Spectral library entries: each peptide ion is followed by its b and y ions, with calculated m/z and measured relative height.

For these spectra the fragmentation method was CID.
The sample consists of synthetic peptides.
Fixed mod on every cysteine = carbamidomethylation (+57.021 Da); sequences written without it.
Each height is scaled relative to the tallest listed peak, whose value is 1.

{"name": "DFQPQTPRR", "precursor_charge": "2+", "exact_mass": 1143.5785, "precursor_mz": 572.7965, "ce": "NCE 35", "mz": [175.119,263.103,265.164,329.193,331.220,377.720,391.161,428.273,441.749,485.741,488.214,515.283,529.320,616.273,657.379,717.320,754.432,814.373,882.490,970.474,1029.559], "RelativeIntensity": [0.02,0.02,0.01,0.01,0.01,0.16,0.01,0.02,0.01,0.01,0.01,1.00,0.02,0.01,0.01,0.01,0.08,0.01,0.01,0.03,0.01], "assignment": ["y1","b2","y4^2","y5^2","y2","y6^2","b3","y3","y7^2","b8^2","b4","y8^2","y4","b5","y5","b6","y6","b7","y7","b8","y8"]}

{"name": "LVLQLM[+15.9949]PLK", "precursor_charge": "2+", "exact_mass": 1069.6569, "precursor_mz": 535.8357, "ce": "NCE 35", "mz": [213.160,260.197,309.188,326.244,357.250,373.217,429.760,454.302,479.294,504.285,567.386,617.369,714.422,745.428,811.475,858.512,924.559,957.580], "RelativeIntensity": [0.26,0.01,0.01,0.09,0.44,0.02,1.00,0.09,0.05,0.31,0.11,0.41,0.28,0.28,0.01,0.64,0.11,0.01], "assignment": ["b2","y2","y5^2","b3","y3","y6^2","y7^2","b4","y8^2","y4","b5","y5","b6","y6","b7","y7","b8","y8"]}

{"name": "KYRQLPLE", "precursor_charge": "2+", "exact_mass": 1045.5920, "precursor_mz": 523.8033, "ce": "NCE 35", "mz": [148.060,261.145,288.666,292.166,345.208,358.197,378.224,393.735,448.267,450.277,459.756,471.281,576.325,599.340,689.409,755.441,786.462,899.546,918.504], "RelativeIntensity": [0.01,0.05,0.01,0.01,0.02,0.33,0.01,0.18,0.04,1.00,0.04,0.05,0.05,0.02,0.61,0.09,0.04,0.14,0.23], "assignment": ["y1","y2","b4^2","b2","b5^2","y3","y6^2","b6^2","b3","b7^2","y7^2","y4","b4","y5","b5","y6","b6","b7","y7"]}

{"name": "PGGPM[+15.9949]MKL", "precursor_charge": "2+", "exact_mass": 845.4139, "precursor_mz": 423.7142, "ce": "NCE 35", "mz": [132.102,155.081,212.103,260.197,309.156,318.166,346.677,358.167,375.188,456.191,538.273,587.232,635.326,692.347,715.327,749.368], "RelativeIntensity": [0.08,0.15,0.09,0.38,0.03,0.03,0.09,0.22,0.04,0.28,0.02,1.00,0.12,0.36,0.37,0.64], "assignment": ["y1","b2","b3","y2","b4","y5^2","y6^2","b7^2","y7^2","b5","y4","b6","y5","y6","b7","y7"]}

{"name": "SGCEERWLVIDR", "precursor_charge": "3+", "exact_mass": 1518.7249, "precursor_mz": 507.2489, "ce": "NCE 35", "mz": [145.061,175.119,202.119,251.653,290.146,305.091,308.195,360.142,401.235,403.230,434.134,453.182,479.285,502.298,543.806,559.258,563.177,608.328,615.382,673.314,688.343,716.854,719.278,801.462,905.357,957.563,1018.441,1117.510], "RelativeIntensity": [0.01,0.06,0.01,0.07,0.09,0.07,0.04,0.05,0.03,0.65,0.05,0.30,0.14,1.00,0.14,0.36,0.02,0.54,0.19,0.03,0.41,0.16,0.12,0.06,0.14,0.01,0.08,0.02], "assignment": ["b2","y1","y3^2","y4^2","y2","b3","y5^2","b6^2","y6^2","y3","b4","b7^2","y7^2","y4","y8^2","b9^2","b5","y9^2","y5","b11^2","y10^2","y11^2","b6","y6","b7","y7","b8","b9"]}

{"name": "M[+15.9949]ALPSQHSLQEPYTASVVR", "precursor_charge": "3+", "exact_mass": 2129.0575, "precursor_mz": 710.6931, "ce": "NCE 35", "mz": [219.080,266.166,274.187,316.690,332.164,373.256,391.187,429.217,434.703,446.748,460.288,491.245,511.269,516.249,531.325,555.274,575.299,619.795,632.373,644.307,668.322,675.357,743.886,749.853,781.366,795.436,800.377,807.915,835.896,851.431,868.398,879.412,892.489,899.958,928.946,956.500,978.480,981.482,992.018,1021.531,1109.541,1149.590,1238.583,1262.674,1349.706,1486.765], "RelativeIntensity": [0.05,0.01,0.01,0.01,0.16,0.01,0.01,0.01,0.01,0.18,0.06,0.02,0.02,0.01,0.05,0.09,0.02,0.35,0.08,0.01,0.03,0.01,0.01,0.02,0.01,0.03,0.04,0.01,0.02,0.02,0.01,0.01,0.35,1.00,0.01,0.11,0.01,0.04,0.02,0.07,0.03,0.03,0.07,0.01,0.01,0.01], "assignment": ["b2","y5^2","y2","y6^2","b3","y3","b7^2","b4","b8^2","y8^2","y4","b9^2","y9^2","b5","y5","b10^2","y10^2","b11^2","y6","b6","b12^2","y12^2","y13^2","b13^2","b7","y7","b14^2","y14^2","b15^2","y15^2","b8","b16^2","y8","y16^2","b17^2","y17^2","b18^2","b9","y18^2","y9","b10","y10","b11","y11","y12","y13"]}

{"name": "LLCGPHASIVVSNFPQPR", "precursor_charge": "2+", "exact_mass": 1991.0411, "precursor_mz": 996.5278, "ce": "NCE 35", "mz": [400.230,444.228,475.250,497.283,522.285,541.280,574.318,622.343,644.352,678.339,726.391,748.390,749.376,758.394,774.918,796.916,803.428,836.408,845.426,860.946,883.444,909.472,939.986,944.495,949.492,1043.563,1048.561,1147.629,1156.647,1234.661,1243.679,1314.716,1348.704,1451.775,1495.773,1548.828,1592.825,1605.850,1720.884,1765.880,1817.937], "RelativeIntensity": [0.02,0.01,0.01,0.22,0.03,0.01,0.04,0.03,0.21,0.17,0.06,0.02,0.40,0.18,0.18,0.03,0.20,0.22,0.64,0.04,0.72,0.03,0.24,0.63,0.33,0.54,0.29,0.36,0.33,0.07,1.00,0.47,0.13,0.06,0.20,0.09,0.03,0.10,0.20,0.02,0.01], "assignment": ["y3","b4","b9^2","y4","y9^2","b5","b11^2","y11^2","y5","b6","y13^2","b14^2","b7","y6","y14^2","b15^2","y15^2","b8","y7","b16^2","y16^2","b17^2","y17^2","y8","b9","y9","b10","b11","y10","b12","y11","y12","b13","y13","b14","y14","b15","y15","b16","y16","b17"]}